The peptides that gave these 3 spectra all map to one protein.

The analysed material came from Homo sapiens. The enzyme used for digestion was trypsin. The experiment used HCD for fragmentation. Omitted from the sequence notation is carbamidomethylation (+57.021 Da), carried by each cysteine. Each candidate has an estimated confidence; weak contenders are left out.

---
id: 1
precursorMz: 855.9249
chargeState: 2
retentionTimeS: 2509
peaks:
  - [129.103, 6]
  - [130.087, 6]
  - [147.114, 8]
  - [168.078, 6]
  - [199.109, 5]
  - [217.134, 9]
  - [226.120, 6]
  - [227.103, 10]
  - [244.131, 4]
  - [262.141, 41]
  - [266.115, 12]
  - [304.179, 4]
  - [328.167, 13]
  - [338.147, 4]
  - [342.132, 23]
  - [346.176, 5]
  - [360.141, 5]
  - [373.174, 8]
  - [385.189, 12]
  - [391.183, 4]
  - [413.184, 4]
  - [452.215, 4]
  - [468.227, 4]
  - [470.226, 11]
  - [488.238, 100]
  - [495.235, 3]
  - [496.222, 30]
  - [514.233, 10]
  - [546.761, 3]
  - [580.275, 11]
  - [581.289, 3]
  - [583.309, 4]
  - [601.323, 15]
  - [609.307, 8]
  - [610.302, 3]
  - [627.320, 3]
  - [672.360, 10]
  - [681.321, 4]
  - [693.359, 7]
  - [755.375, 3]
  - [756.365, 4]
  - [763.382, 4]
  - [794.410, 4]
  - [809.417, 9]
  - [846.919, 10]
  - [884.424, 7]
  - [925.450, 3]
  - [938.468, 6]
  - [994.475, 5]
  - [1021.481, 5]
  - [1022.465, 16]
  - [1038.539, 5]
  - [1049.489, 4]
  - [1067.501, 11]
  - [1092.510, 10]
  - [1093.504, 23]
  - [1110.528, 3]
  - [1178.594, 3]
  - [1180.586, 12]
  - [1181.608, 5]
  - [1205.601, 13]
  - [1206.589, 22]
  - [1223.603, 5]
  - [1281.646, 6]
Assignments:
  147.114 y1+
  262.141 y2+
  391.183 y3+
  488.238 y4+
  601.323 y5+
  672.360 y6+
  809.417 y7+
  938.468 y8+
  1067.501 y9+
  1180.586 y10+
  1281.646 y11+
  763.382 y13++
  1110.528 b10+
  1223.603 b11+
  129.103 y1-H2O+
  130.087 y1-NH3+
  244.131 y2-H2O+
  373.174 y3-H2O+
  470.226 y4-H2O+
  583.309 y5-H2O+
  1049.489 y9-H2O+
  168.078 b2-H2O+
  266.115 b3-NH3+
  413.184 b4-NH3+
  514.233 b5-NH3+
  627.320 b6-NH3+
  755.375 b7-H2O+
  756.365 b7-NH3+
  884.424 b8-H2O+
  1021.481 b9-H2O+
  1022.465 b9-NH3+
  1092.510 b10-H2O+
  1093.504 b10-NH3+
  546.761 b10-H2O++
  1205.601 b11-H2O+
  1206.589 b11-NH3+
  846.919 precursor-H2O++
  199.109 PE-CO internal
  227.103 PE internal
  328.167 PFT-H2O internal
  338.147 EHA internal
  342.132 PED internal
  346.176 PFT internal
Proposed sequence: QGPFTLEEHALPEDK
Confidence: 99%

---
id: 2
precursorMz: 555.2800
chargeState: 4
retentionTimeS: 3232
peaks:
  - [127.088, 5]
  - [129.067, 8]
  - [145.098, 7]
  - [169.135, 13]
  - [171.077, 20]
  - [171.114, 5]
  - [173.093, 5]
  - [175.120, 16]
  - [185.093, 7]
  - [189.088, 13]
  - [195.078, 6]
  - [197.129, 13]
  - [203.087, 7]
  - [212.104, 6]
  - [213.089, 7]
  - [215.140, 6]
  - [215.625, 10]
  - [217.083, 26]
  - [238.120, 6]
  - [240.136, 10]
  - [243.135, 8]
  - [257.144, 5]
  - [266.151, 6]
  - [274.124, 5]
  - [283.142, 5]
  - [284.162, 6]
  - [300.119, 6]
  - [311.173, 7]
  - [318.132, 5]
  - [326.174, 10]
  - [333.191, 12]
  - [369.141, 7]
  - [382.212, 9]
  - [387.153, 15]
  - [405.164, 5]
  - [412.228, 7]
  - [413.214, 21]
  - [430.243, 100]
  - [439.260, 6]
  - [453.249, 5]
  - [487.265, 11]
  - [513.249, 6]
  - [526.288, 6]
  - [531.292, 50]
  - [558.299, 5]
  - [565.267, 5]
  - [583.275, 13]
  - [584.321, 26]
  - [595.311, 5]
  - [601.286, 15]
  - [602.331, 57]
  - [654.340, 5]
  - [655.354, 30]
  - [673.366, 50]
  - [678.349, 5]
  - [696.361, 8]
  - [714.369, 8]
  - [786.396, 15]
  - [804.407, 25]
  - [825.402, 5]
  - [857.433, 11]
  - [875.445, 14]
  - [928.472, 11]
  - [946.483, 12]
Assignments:
  175.120 y1+
  333.191 y3+
  430.243 y4+
  215.625 y4++
  531.292 y5+
  266.151 y5++
  602.331 y6+
  673.366 y7+
  804.407 y8+
  875.445 y9+
  946.483 y10+
  217.083 b2+
  318.132 b3+
  405.164 b4+
  601.286 b6+
  714.369 b7+
  413.214 y4-NH3+
  257.144 y5-H2O++
  584.321 y6-H2O+
  655.354 y7-H2O+
  786.396 y8-H2O+
  857.433 y9-H2O+
  928.472 y10-H2O+
  300.119 b3-H2O+
  387.153 b4-H2O+
  583.275 b6-H2O+
  696.361 b7-H2O+
  825.402 b8-H2O+
  189.088 a2+
  129.067 AG internal
  145.098 TA-CO internal
  169.135 PV-CO internal
  171.114 VA internal
  173.093 TA internal
  185.093 SP internal
  197.129 PV internal
  203.087 AM internal
  215.140 LE-CO internal
  243.135 LE internal
  274.124 AAM internal
  284.162 SPV internal
  439.260 PVLE internal
Proposed sequence: TDTSPVLETAGTVAAMAATPSAR
Confidence: 90%

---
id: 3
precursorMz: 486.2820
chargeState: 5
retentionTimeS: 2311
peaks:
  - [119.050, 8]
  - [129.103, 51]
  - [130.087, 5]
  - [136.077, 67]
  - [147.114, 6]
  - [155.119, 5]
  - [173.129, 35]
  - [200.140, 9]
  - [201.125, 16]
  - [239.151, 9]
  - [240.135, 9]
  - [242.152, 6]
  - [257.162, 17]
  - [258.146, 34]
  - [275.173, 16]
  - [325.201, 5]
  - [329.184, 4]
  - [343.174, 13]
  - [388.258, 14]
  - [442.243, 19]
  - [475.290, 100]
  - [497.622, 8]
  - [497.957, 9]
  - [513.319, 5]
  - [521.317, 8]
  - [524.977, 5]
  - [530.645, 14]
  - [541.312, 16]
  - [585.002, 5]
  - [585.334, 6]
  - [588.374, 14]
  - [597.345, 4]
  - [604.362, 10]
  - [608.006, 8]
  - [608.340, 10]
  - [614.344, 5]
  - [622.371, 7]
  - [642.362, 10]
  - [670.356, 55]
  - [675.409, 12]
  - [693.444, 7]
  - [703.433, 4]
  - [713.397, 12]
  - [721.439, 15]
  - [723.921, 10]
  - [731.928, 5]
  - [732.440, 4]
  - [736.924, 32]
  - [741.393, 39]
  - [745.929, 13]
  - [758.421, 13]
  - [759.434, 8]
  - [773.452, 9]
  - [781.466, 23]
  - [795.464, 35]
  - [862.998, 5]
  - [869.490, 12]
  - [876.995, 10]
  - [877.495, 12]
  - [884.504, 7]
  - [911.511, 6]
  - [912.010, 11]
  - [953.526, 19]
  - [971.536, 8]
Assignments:
  147.114 y1+
  275.173 y2+
  388.258 y3+
  475.290 y4+
  588.374 y5+
  675.409 y6+
  343.174 b3+
  442.243 b4+
  541.312 b5+
  670.356 b6+
  741.393 b7+
  869.490 b8+
  597.345 b11++
  745.929 b14++
  497.622 b14+++
  795.464 b15++
  530.645 b15+++
  876.995 b16++
  585.002 b16+++
  129.103 y1-H2O+
  130.087 y1-NH3+
  257.162 y2-H2O+
  258.146 y2-NH3+
  736.924 b14-H2O++
  911.511 b17-H2O++
  513.319 a5+
  642.362 a6+
  713.397 a7+
  173.129 VT-CO internal
  200.140 AK internal
  201.125 VT internal
  242.152 LQ internal
  325.201 PAR internal
  329.184 EAK internal
  622.371 PARPVT internal
  136.077 immonium Y
  497.957 b14+++ isotope
  585.334 b16+++ isotope
  877.495 b16++ isotope
  912.010 b17-H2O++ isotope
Proposed sequence: RGEVVEAKPARPVTVYSISLQK
Confidence: 99%

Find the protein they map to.
Pseudouridylate synthase TRUB1 (TRUB1, Q8WWH5).

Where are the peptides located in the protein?
TDTSPVLETAGTVAAMAATPSAR (16-38), RGEVVEAKPARPVTVYSISLQK (216-237), QGPFTLEEHALPEDK (280-294).

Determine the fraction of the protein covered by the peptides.
A total of 60 of 349 residues (17%).